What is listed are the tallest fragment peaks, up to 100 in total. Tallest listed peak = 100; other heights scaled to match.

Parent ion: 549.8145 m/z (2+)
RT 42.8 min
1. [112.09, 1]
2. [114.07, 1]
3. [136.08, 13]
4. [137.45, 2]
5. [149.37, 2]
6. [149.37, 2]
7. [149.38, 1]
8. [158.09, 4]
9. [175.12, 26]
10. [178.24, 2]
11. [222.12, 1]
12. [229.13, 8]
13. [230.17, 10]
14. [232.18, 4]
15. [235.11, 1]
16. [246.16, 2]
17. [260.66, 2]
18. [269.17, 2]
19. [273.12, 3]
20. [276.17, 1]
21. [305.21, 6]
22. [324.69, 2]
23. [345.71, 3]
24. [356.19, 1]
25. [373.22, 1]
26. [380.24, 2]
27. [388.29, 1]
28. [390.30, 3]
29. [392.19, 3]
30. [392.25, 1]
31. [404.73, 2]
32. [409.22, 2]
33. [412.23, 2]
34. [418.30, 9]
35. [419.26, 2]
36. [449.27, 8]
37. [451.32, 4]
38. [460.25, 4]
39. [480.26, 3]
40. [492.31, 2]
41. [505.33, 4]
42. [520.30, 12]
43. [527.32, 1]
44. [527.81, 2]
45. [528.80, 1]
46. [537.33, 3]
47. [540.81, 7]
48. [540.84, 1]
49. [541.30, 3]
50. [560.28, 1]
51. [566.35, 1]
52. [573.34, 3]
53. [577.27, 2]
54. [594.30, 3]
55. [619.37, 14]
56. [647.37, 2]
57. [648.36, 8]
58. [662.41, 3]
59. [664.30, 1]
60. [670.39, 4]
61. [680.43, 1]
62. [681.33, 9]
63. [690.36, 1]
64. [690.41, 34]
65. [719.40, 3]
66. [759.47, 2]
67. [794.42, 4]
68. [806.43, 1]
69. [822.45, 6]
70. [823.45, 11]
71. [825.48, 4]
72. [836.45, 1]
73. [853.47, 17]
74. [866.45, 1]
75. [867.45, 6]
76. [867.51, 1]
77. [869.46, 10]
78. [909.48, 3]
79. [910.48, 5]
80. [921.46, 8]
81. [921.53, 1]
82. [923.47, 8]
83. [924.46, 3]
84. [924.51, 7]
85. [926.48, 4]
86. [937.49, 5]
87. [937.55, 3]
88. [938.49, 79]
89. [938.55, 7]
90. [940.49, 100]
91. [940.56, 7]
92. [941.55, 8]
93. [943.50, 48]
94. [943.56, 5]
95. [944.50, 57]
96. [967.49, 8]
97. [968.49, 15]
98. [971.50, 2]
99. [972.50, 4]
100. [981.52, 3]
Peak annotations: {"y1 +R": 175.12, "y2 +A": 246.16, "y3 +Y": 409.22, "y4 +A": 480.26, "y5 +N": 594.30, "y6 +S": 681.33, "b1 +(+304.21)-L": 418.30, "b2 +S": 505.33, "b3 +N": 619.37, "b4 +A": 690.41, "b5 +Y": 853.47, "b6 +A": 924.51, "y1-NH3": 158.09, "y2-NH3": 229.13, "y3-NH3": 392.19, "y5-NH3": 577.27, "y6-NH3": 664.30, "b5-NH3": 836.45, "a1": 390.30, "a4": 662.41, "a5": 825.48, "precursor-H2O++": 540.81, "precursor-NH3++": 541.30, "SNA internal": 273.12, "imm. R-NH3": 112.09, "imm. Y": 136.08, "tag ion": 305.21}
ID: (+304.21)-LSNAYAR 90%; (+304.21)-ISNAYAR 5%
The sequence fits with Ile and with Leu.
Modifications: a TMTpro tag on the N-terminus
Calculated monoisotopic mass: 1097.6154 Da
Precursor error: -0.9 ppm
Intensity explained: 26%
Cleavages seen: 6 of 6
Residues the ladder does not order: none

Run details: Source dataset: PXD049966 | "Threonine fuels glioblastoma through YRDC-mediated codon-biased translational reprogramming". The sample material stems from Homo sapiens. Experimental condition: strain: GSC456; material: glioblastoma stem cells; health: glioblastoma; fraction: 04. Digestion enzyme: trypsin. Instrument: Orbitrap Fusion Lumos, HCD.